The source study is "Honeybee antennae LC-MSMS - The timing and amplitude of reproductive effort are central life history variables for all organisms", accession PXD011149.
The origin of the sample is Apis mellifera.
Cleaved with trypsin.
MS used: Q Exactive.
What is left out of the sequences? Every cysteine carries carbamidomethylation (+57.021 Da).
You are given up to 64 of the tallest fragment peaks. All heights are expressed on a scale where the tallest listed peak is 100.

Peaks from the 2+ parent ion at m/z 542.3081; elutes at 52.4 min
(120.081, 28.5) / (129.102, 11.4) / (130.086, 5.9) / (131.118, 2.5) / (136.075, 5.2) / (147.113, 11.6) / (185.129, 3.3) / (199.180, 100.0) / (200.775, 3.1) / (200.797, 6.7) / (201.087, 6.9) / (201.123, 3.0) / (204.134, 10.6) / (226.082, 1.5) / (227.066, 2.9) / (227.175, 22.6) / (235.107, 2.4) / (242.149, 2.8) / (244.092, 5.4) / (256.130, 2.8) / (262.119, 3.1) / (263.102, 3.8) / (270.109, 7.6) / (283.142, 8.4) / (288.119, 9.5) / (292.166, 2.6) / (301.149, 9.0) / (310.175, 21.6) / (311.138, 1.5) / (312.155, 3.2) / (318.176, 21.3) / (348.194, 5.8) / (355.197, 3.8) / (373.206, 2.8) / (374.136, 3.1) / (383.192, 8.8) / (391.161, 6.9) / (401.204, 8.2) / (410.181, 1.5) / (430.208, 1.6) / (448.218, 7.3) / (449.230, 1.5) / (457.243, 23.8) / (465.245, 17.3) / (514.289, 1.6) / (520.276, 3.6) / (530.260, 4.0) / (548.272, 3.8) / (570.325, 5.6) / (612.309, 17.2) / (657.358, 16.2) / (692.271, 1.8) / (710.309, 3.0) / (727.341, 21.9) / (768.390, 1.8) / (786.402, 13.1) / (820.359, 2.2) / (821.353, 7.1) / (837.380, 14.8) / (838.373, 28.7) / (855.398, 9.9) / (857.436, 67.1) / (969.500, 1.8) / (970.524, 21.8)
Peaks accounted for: 199.18 a2; 857.44 y7; 120.08 immonium F; 457.24 y3; 227.18 b2; 970.52 y8; 310.18 y2; 657.36 y5; 786.40 y6; 147.11 y1; 129.10 y1-18; 288.12 int. AES; 283.14 int. FY-28; 401.20 int. LAES; 270.11 int. AES-18; 201.09 int. AE; 130.09 y1-17; 570.33 y4; 136.08 immonium Y; 185.13 int. LA; 201.12 int. SL; 292.17 y2-18; 768.39 y6-18; 514.29 b5; 311.14 int. FY
Candidate: ILAESLFYK (99%)
Modifications: none
Chemical formula: C53H82N10O14
Calculated monoisotopic mass: 1082.6012 Da
Bond coverage: 8 of 8
Organism: Apis mellifera
Observed mass: 1082.602 Da
Residues the ladder does not order: none
Probable co-eluting peptide: LLQDFFNGK (2+, m/z 541.29): 204.13 y2; 318.18 y3; 465.25 y4; 612.31 y5; 727.34 y6; 855.40 y7